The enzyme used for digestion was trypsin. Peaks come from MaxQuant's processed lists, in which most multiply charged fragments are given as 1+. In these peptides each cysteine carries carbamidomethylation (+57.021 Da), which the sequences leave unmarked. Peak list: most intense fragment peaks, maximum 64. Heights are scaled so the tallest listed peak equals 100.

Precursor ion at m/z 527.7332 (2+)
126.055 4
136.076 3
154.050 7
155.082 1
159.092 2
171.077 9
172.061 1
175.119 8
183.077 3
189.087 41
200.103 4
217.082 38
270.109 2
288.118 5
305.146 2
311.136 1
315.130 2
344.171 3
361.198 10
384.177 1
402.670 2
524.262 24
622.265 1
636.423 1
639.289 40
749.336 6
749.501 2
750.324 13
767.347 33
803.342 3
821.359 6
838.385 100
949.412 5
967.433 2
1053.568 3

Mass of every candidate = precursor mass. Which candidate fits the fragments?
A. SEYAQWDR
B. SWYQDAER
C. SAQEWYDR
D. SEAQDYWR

Best fit: D

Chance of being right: 0.99
Marked peaks:
Imm-Y	136.08
Imm-W	159.09
y1	175.12
a2	189.09
internal-AQ	200.10
b2	217.08
b3-18	270.11
b3	288.12
internal-AQD	315.13
y2-17	344.17
y2	361.20
y5^2	384.18
y3	524.26
y4-17	622.27
y4	639.29
y5-18	749.34
y5-17	750.32
y5	767.35
y6-17	821.36
y6	838.39
y7-18	949.41
y7	967.43